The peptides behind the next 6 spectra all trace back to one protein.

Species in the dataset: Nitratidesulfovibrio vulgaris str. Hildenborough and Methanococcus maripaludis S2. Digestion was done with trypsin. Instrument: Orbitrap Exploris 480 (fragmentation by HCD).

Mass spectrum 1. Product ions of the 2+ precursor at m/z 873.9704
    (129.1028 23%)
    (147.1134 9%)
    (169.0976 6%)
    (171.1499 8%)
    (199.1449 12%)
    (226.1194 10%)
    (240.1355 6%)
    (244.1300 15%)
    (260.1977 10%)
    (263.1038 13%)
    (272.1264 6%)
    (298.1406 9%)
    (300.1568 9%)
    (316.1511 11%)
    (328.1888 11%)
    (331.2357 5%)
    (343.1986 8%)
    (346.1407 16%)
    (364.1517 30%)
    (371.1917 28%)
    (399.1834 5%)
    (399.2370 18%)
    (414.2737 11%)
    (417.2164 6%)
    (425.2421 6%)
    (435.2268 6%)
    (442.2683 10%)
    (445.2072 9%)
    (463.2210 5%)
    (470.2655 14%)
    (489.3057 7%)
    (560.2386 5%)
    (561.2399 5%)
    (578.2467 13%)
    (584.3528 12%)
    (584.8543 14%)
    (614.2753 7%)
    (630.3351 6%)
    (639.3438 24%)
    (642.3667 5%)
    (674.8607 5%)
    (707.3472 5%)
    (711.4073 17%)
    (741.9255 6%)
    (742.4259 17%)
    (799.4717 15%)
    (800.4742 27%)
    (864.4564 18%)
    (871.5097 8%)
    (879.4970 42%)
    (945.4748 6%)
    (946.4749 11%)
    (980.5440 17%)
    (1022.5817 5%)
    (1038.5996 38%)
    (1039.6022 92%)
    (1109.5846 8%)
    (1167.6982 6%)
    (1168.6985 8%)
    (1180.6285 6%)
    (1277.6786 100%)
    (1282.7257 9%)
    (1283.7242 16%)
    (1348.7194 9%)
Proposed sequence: VVEAAPAETPAPEAPAVK
Confidence in the match: confident
Ions assigned:
    (129.1028 23%) y1-H2O
    (147.1134 9%) y1
    (169.0976 6%) n/a
    (171.1499 8%) a2
    (199.1449 12%) b2
    (226.1194 10%) n/a
    (240.1355 6%) AAP internal
    (244.1300 15%) n/a
    (260.1977 10%) n/a
    (263.1038 13%) n/a
    (272.1264 6%) EAA internal
    (298.1406 9%) PAE internal
    (300.1568 9%) VEA internal
    (316.1511 11%) n/a
    (328.1888 11%) b3
    (331.2357 5%) n/a
    (343.1986 8%) n/a
    (346.1407 16%) n/a
    (364.1517 30%) n/a
    (371.1917 28%) VEAA internal
    (399.1834 5%) n/a
    (399.2370 18%) n/a
    (414.2737 11%) y4
    (417.2164 6%) n/a
    (425.2421 6%) n/a
    (435.2268 6%) n/a
    (442.2683 10%) a5
    (445.2072 9%) n/a
    (463.2210 5%) n/a
    (470.2655 14%) b5
    (489.3057 7%) n/a
    (560.2386 5%) n/a
    (561.2399 5%) n/a
    (578.2467 13%) n/a
    (584.3528 12%) n/a
    (584.8543 14%) n/a
    (614.2753 7%) n/a
    (630.3351 6%) y13-H2O++
    (639.3438 24%) y13++
    (642.3667 5%) n/a
    (674.8607 5%) y14++
    (707.3472 5%) n/a
    (711.4073 17%) y7
    (741.9255 6%) n/a
    (742.4259 17%) n/a
    (799.4717 15%) n/a
    (800.4742 27%) n/a
    (864.4564 18%) n/a
    (871.5097 8%) n/a
    (879.4970 42%) y9
    (945.4748 6%) n/a
    (946.4749 11%) n/a
    (980.5440 17%) y10
    (1022.5817 5%) n/a
    (1038.5996 38%) n/a
    (1039.6022 92%) n/a
    (1109.5846 8%) y11
    (1167.6982 6%) n/a
    (1168.6985 8%) n/a
    (1180.6285 6%) y12
    (1277.6786 100%) y13
    (1282.7257 9%) n/a
    (1283.7242 16%) n/a
    (1348.7194 9%) y14

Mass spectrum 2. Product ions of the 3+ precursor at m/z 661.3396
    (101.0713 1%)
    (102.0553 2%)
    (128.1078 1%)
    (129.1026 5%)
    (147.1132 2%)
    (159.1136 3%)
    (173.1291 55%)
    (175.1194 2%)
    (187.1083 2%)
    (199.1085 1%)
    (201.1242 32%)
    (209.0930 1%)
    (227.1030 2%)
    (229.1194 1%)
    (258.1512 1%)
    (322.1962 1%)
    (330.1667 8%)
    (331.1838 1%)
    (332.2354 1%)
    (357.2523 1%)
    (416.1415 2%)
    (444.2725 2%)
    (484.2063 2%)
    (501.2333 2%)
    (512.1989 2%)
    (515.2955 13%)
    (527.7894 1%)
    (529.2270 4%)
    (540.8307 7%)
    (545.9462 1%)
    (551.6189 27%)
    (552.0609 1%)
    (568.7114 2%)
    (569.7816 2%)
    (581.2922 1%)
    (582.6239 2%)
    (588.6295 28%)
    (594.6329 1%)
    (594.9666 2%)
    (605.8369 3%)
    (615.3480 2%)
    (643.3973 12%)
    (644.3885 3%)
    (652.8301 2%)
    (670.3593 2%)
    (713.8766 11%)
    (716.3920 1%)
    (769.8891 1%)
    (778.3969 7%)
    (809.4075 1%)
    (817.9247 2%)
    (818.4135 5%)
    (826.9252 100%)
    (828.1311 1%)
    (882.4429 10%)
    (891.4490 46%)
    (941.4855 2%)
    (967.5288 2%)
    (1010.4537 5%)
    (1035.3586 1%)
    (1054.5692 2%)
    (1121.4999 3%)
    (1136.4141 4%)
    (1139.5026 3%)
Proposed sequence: TVEPESERPQADKPATAR
Confidence in the match: confident
Ions assigned:
    (101.0713 1%) immonium Q
    (102.0553 2%) immonium E
    (128.1078 1%) n/a
    (129.1026 5%) n/a
    (147.1132 2%) n/a
    (159.1136 3%) n/a
    (173.1291 55%) a2
    (175.1194 2%) y1
    (187.1083 2%) n/a
    (199.1085 1%) EP-CO internal
    (201.1242 32%) b2
    (209.0930 1%) EP-H2O internal
    (227.1030 2%) EP internal
    (229.1194 1%) VE internal
    (258.1512 1%) y5++
    (322.1962 1%) y6++
    (330.1667 8%) b3
    (331.1838 1%) n/a
    (332.2354 1%) n/a
    (357.2523 1%) n/a
    (416.1415 2%) n/a
    (444.2725 2%) n/a
    (484.2063 2%) n/a
    (501.2333 2%) n/a
    (512.1989 2%) n/a
    (515.2955 13%) y5
    (527.7894 1%) y10++
    (529.2270 4%) n/a
    (540.8307 7%) n/a
    (545.9462 1%) n/a
    (551.6189 27%) y15+++
    (552.0609 1%) n/a
    (568.7114 2%) n/a
    (569.7816 2%) n/a
    (581.2922 1%) n/a
    (582.6239 2%) n/a
    (588.6295 28%) n/a
    (594.6329 1%) y16+++
    (594.9666 2%) y16+++ iso1
    (605.8369 3%) y11++
    (615.3480 2%) n/a
    (643.3973 12%) y6
    (644.3885 3%) n/a
    (652.8301 2%) n/a
    (670.3593 2%) y12++
    (713.8766 11%) y13++
    (716.3920 1%) n/a
    (769.8891 1%) y14-NH3++
    (778.3969 7%) y14++
    (809.4075 1%) b15-H2O++
    (817.9247 2%) y15-H2O++
    (818.4135 5%) n/a
    (826.9252 100%) y15++
    (828.1311 1%) n/a
    (882.4429 10%) y16-H2O++
    (891.4490 46%) y16++
    (941.4855 2%) n/a
    (967.5288 2%) n/a
    (1010.4537 5%) n/a
    (1035.3586 1%) n/a
    (1054.5692 2%) y10
    (1121.4999 3%) n/a
    (1136.4141 4%) n/a
    (1139.5026 3%) n/a

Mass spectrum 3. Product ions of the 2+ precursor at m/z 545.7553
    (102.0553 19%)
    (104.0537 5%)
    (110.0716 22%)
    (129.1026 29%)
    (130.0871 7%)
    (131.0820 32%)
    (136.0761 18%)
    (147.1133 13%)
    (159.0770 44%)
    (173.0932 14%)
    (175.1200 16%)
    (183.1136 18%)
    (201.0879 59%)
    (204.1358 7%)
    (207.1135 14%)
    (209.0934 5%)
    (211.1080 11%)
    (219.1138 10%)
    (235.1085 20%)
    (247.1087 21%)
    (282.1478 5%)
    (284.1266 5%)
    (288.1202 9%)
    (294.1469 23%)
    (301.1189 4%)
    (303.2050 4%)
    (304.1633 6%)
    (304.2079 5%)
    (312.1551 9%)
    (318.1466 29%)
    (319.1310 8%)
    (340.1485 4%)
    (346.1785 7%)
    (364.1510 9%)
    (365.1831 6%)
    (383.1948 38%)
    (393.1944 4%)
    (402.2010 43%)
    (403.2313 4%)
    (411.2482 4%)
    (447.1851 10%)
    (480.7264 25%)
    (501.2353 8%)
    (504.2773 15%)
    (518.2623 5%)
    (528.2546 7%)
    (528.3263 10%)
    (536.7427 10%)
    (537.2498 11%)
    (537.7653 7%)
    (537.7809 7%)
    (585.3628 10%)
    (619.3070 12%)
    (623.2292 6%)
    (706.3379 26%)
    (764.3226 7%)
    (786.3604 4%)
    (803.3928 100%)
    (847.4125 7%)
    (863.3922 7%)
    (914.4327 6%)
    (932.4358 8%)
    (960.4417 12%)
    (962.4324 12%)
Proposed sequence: SAEPSDTVER
Confidence in the match: confident
Ions assigned:
    (102.0553 19%) immonium E
    (104.0537 5%) n/a
    (110.0716 22%) n/a
    (129.1026 29%) n/a
    (130.0871 7%) n/a
    (131.0820 32%) a2
    (136.0761 18%) n/a
    (147.1133 13%) n/a
    (159.0770 44%) b2
    (173.0932 14%) n/a
    (175.1200 16%) y1
    (183.1136 18%) n/a
    (201.0879 59%) n/a
    (204.1358 7%) n/a
    (207.1135 14%) n/a
    (209.0934 5%) n/a
    (211.1080 11%) n/a
    (219.1138 10%) n/a
    (235.1085 20%) n/a
    (247.1087 21%) n/a
    (282.1478 5%) n/a
    (284.1266 5%) n/a
    (288.1202 9%) b3
    (294.1469 23%) n/a
    (301.1189 4%) n/a
    (303.2050 4%) n/a
    (304.1633 6%) y2
    (304.2079 5%) n/a
    (312.1551 9%) n/a
    (318.1466 29%) n/a
    (319.1310 8%) n/a
    (340.1485 4%) n/a
    (346.1785 7%) n/a
    (364.1510 9%) n/a
    (365.1831 6%) n/a
    (383.1948 38%) n/a
    (393.1944 4%) y7-H2O++
    (402.2010 43%) y7++
    (403.2313 4%) y3
    (411.2482 4%) n/a
    (447.1851 10%) n/a
    (480.7264 25%) n/a
    (501.2353 8%) n/a
    (504.2773 15%) y4
    (518.2623 5%) n/a
    (528.2546 7%) n/a
    (528.3263 10%) n/a
    (536.7427 10%) n/a
    (537.2498 11%) n/a
    (537.7653 7%) n/a
    (537.7809 7%) n/a
    (585.3628 10%) n/a
    (619.3070 12%) y5
    (623.2292 6%) n/a
    (706.3379 26%) y6
    (764.3226 7%) n/a
    (786.3604 4%) y7-NH3
    (803.3928 100%) y7
    (847.4125 7%) n/a
    (863.3922 7%) n/a
    (914.4327 6%) y8-H2O
    (932.4358 8%) y8
    (960.4417 12%) n/a
    (962.4324 12%) n/a

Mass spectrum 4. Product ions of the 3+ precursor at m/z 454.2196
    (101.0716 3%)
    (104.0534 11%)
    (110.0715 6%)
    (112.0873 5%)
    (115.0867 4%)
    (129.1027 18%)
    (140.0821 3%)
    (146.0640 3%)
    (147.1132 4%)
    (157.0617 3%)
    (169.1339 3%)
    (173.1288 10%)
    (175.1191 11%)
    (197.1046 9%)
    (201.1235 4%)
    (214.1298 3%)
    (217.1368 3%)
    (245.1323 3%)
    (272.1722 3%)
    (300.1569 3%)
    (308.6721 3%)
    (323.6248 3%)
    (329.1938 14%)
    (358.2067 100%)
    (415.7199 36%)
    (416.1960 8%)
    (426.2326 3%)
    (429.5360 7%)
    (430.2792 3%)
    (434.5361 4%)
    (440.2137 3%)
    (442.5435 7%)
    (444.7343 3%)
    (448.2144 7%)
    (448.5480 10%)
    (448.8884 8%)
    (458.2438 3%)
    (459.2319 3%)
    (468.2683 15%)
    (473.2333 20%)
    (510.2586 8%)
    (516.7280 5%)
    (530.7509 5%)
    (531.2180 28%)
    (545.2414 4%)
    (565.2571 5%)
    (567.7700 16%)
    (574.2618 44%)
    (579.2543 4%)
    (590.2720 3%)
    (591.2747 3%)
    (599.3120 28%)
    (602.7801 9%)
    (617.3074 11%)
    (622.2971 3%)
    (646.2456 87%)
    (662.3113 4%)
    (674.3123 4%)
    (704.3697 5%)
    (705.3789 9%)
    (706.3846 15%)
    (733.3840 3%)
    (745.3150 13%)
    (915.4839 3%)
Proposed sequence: GRSDDDVMRGPR
Confidence in the match: confident
Ions assigned:
    (101.0716 3%) n/a
    (104.0534 11%) immonium M
    (110.0715 6%) n/a
    (112.0873 5%) immonium R-NH3
    (115.0867 4%) n/a
    (129.1027 18%) n/a
    (140.0821 3%) n/a
    (146.0640 3%) n/a
    (147.1132 4%) n/a
    (157.0617 3%) n/a
    (169.1339 3%) n/a
    (173.1288 10%) n/a
    (175.1191 11%) y1
    (197.1046 9%) b2-NH3
    (201.1235 4%) n/a
    (214.1298 3%) b2
    (217.1368 3%) n/a
    (245.1323 3%) n/a
    (272.1722 3%) y2
    (300.1569 3%) y5-NH3++
    (308.6721 3%) y5++
    (323.6248 3%) b6++
    (329.1938 14%) y3
    (358.2067 100%) y6++
    (415.7199 36%) y7++
    (416.1960 8%) n/a
    (426.2326 3%) n/a
    (429.5360 7%) n/a
    (430.2792 3%) n/a
    (434.5361 4%) n/a
    (440.2137 3%) n/a
    (442.5435 7%) n/a
    (444.7343 3%) n/a
    (448.2144 7%) precursor-H2O+++
    (448.5480 10%) precursor-NH3+++
    (448.8884 8%) n/a
    (458.2438 3%) n/a
    (459.2319 3%) n/a
    (468.2683 15%) y4-NH3
    (473.2333 20%) y8++
    (510.2586 8%) n/a
    (516.7280 5%) b9++
    (530.7509 5%) y9++
    (531.2180 28%) b5
    (545.2414 4%) b10++
    (565.2571 5%) y10-H2O++
    (567.7700 16%) n/a
    (574.2618 44%) y10++
    (579.2543 4%) n/a
    (590.2720 3%) n/a
    (591.2747 3%) n/a
    (599.3120 28%) y5-NH3
    (602.7801 9%) n/a
    (617.3074 11%) n/a
    (622.2971 3%) n/a
    (646.2456 87%) b6
    (662.3113 4%) n/a
    (674.3123 4%) n/a
    (704.3697 5%) n/a
    (705.3789 9%) n/a
    (706.3846 15%) n/a
    (733.3840 3%) n/a
    (745.3150 13%) b7
    (915.4839 3%) n/a

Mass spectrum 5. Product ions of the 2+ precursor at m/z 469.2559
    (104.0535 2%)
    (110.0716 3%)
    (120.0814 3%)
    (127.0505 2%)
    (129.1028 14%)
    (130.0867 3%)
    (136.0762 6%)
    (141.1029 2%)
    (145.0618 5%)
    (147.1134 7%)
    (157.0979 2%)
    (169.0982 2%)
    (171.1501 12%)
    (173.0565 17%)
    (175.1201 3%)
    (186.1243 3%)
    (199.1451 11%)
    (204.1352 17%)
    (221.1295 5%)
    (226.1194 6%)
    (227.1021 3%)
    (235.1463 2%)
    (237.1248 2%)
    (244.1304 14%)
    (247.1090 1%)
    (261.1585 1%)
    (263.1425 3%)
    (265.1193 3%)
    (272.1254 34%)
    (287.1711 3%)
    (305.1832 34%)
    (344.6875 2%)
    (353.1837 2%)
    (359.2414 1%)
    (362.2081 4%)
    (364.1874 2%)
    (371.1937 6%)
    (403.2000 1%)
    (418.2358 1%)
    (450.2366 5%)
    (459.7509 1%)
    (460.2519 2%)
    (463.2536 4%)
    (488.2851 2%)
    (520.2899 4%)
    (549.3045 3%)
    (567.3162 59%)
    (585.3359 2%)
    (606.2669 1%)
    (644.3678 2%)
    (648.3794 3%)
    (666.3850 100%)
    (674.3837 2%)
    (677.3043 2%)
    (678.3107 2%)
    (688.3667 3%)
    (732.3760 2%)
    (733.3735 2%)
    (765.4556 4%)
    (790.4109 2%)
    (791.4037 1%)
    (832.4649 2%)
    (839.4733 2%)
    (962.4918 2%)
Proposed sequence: DGVVVYTGK
Confidence in the match: confident
Ions assigned:
    (104.0535 2%) n/a
    (110.0716 3%) n/a
    (120.0814 3%) n/a
    (127.0505 2%) n/a
    (129.1028 14%) y1-H2O
    (130.0867 3%) y1-NH3
    (136.0762 6%) immonium Y
    (141.1029 2%) n/a
    (145.0618 5%) a2
    (147.1134 7%) y1
    (157.0979 2%) GV internal
    (169.0982 2%) n/a
    (171.1501 12%) VV-CO internal
    (173.0565 17%) b2
    (175.1201 3%) n/a
    (186.1243 3%) y2-H2O
    (199.1451 11%) VV internal
    (204.1352 17%) y2
    (221.1295 5%) n/a
    (226.1194 6%) n/a
    (227.1021 3%) n/a
    (235.1463 2%) VY-CO internal
    (237.1248 2%) YT-CO internal
    (244.1304 14%) a3
    (247.1090 1%) YT-H2O internal
    (261.1585 1%) n/a
    (263.1425 3%) VY internal
    (265.1193 3%) YT internal
    (272.1254 34%) b3
    (287.1711 3%) y3-H2O
    (305.1832 34%) y3
    (344.6875 2%) n/a
    (353.1837 2%) b4-H2O
    (359.2414 1%) n/a
    (362.2081 4%) VVY internal
    (364.1874 2%) VYT internal
    (371.1937 6%) b4
    (403.2000 1%) n/a
    (418.2358 1%) n/a
    (450.2366 5%) y4-H2O
    (459.7509 1%) n/a
    (460.2519 2%) precursor-H2O++
    (463.2536 4%) VVYT internal
    (488.2851 2%) n/a
    (520.2899 4%) n/a
    (549.3045 3%) y5-H2O
    (567.3162 59%) y5
    (585.3359 2%) n/a
    (606.2669 1%) n/a
    (644.3678 2%) n/a
    (648.3794 3%) y6-H2O
    (666.3850 100%) y6
    (674.3837 2%) n/a
    (677.3043 2%) n/a
    (678.3107 2%) n/a
    (688.3667 3%) n/a
    (732.3760 2%) n/a
    (733.3735 2%) n/a
    (765.4556 4%) y7
    (790.4109 2%) n/a
    (791.4037 1%) b8
    (832.4649 2%) n/a
    (839.4733 2%) n/a
    (962.4918 2%) n/a

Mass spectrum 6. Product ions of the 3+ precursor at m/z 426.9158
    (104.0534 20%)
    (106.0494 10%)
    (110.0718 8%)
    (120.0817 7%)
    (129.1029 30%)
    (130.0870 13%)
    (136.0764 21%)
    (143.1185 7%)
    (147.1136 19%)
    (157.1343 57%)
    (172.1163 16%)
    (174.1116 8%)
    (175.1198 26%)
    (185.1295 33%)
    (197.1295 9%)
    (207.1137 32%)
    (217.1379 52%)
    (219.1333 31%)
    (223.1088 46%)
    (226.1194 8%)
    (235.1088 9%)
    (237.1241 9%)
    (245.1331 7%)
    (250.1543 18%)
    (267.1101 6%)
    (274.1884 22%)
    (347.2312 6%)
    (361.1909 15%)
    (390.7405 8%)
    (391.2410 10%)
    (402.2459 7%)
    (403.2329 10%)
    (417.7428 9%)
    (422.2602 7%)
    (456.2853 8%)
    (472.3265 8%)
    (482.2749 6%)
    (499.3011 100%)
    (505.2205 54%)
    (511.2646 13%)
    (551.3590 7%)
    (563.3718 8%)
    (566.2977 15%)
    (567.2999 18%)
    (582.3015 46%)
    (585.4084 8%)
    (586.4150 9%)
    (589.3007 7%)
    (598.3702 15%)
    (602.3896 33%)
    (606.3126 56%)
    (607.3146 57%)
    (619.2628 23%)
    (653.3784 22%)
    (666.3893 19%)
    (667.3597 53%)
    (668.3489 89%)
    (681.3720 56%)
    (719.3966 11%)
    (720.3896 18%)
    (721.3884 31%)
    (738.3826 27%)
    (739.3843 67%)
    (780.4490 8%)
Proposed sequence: RQPEAVVPQVR
Confidence in the match: confident
Ions assigned:
    (104.0534 20%) n/a
    (106.0494 10%) n/a
    (110.0718 8%) n/a
    (120.0817 7%) n/a
    (129.1029 30%) n/a
    (130.0870 13%) n/a
    (136.0764 21%) n/a
    (143.1185 7%) n/a
    (147.1136 19%) n/a
    (157.1343 57%) n/a
    (172.1163 16%) n/a
    (174.1116 8%) n/a
    (175.1198 26%) y1
    (185.1295 33%) n/a
    (197.1295 9%) n/a
    (207.1137 32%) n/a
    (217.1379 52%) n/a
    (219.1333 31%) n/a
    (223.1088 46%) n/a
    (226.1194 8%) n/a
    (235.1088 9%) n/a
    (237.1241 9%) n/a
    (245.1331 7%) n/a
    (250.1543 18%) y4++
    (267.1101 6%) n/a
    (274.1884 22%) y2
    (347.2312 6%) n/a
    (361.1909 15%) n/a
    (390.7405 8%) n/a
    (391.2410 10%) n/a
    (402.2459 7%) y3
    (403.2329 10%) n/a
    (417.7428 9%) n/a
    (422.2602 7%) n/a
    (456.2853 8%) n/a
    (472.3265 8%) n/a
    (482.2749 6%) y4-NH3
    (499.3011 100%) y4
    (505.2205 54%) n/a
    (511.2646 13%) b4
    (551.3590 7%) n/a
    (563.3718 8%) n/a
    (566.2977 15%) n/a
    (567.2999 18%) n/a
    (582.3015 46%) b5
    (585.4084 8%) n/a
    (586.4150 9%) n/a
    (589.3007 7%) n/a
    (598.3702 15%) y5
    (602.3896 33%) n/a
    (606.3126 56%) n/a
    (607.3146 57%) n/a
    (619.2628 23%) n/a
    (653.3784 22%) a6
    (666.3893 19%) n/a
    (667.3597 53%) n/a
    (668.3489 89%) n/a
    (681.3720 56%) b6
    (719.3966 11%) n/a
    (720.3896 18%) n/a
    (721.3884 31%) n/a
    (738.3826 27%) n/a
    (739.3843 67%) n/a
    (780.4490 8%) n/a

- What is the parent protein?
  Translation initiation factor IF-2 (infB, Q72ER1, Nitratidesulfovibrio vulgaris).

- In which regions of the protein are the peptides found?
  VVEAAPAETPAPEAPAVK (155-172), TVEPESERPQADKPATAR (184-201), SAEPSDTVER (227-236), RQPEAVVPQVR (258-268), GRSDDDVMRGPR (463-474), DGVVVYTGK (1023-1031).

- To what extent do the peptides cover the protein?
  78 of 1079 residues (7%).